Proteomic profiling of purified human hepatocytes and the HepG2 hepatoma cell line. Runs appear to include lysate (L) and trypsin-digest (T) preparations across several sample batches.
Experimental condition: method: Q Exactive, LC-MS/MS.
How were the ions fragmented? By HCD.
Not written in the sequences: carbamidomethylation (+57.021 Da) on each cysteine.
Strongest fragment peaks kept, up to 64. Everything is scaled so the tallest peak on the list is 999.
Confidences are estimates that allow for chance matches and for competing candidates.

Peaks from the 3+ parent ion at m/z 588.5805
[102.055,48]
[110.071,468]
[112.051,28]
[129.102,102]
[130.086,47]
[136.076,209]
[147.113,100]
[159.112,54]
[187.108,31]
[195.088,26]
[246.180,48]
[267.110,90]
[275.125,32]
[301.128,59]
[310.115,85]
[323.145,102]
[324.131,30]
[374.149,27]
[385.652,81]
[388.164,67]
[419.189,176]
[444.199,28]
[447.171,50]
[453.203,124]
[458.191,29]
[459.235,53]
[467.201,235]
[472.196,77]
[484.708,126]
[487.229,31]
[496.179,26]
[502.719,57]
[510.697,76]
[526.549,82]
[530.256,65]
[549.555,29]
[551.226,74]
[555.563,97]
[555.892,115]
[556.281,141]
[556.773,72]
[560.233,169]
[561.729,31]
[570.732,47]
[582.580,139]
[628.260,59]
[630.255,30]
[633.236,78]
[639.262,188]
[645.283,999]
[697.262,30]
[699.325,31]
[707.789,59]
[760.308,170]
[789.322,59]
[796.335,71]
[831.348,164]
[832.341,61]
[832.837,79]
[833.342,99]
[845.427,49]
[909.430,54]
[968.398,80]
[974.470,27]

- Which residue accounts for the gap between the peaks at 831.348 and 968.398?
  It works out to 137.050, which fits histidine (H) (residue mass 137.059).

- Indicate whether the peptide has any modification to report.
  Yes, list deamidation on N7.

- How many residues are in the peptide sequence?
  15 residues long.

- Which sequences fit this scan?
  VSYHHGN(+0.98)HADPEERD (0.90)

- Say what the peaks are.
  {"E immonium": 102.055, "H immonium": 110.071, "Y immonium": 136.076, "a2": 159.112, "b2": 187.108, "int. HG": 195.088, "int. HH": 275.125, "int. YH": 301.128, "int. HGN(+0.98)": 310.115, "y5++": 323.145, "int. N(+0.98)HA": 324.131, "int. SYH": 388.164, "y3": 419.189, "int. HHGN(+0.98)": 447.171, "b8-H2O++": 458.191, "a4": 459.235, "b8++": 467.201, "y12+++": 472.196, "y8++": 484.708, "b4": 487.229, "b9++": 502.719, "y13+++": 526.549, "b10-H2O++": 551.226, "y14+++": 555.563, "b10++": 560.233, "y10-H2O++": 561.729, "y10++": 570.732, "prec-H2O+++": 582.580, "y5-NH3": 628.260, "y11-H2O++": 630.255, "y11++": 639.262, "y5": 645.283, "y12++": 707.789, "y6": 760.308, "y13++": 789.322, "b7": 796.335, "y7": 831.348, "y14++": 832.837, "y14++ 13C": 833.342, "y8": 968.398}